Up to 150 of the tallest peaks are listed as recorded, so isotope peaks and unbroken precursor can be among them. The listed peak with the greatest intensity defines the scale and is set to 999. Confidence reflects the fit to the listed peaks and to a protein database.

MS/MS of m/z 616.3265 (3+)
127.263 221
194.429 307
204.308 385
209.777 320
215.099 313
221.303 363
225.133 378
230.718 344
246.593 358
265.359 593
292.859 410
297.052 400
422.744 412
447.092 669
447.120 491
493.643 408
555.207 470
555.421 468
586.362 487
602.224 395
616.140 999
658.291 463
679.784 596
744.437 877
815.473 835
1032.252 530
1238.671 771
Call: TGEQVAFEGIASAIIQGR (tentative)
Precursor neutral mass: 1845.958 Da
Fragment ions:
- y7, 744.437
- y8, 815.473
- y5, 586.362

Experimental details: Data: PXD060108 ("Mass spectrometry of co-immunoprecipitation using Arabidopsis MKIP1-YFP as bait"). The sample is from Arabidopsis thaliana. Sample conditions: strain: Col-0; extract: anti-YFP co-immunoprecipitate. Digestion was done with trypsin. The instrument was Q Exactive. Charge deconvolution was applied to those fragments whose charge was readable.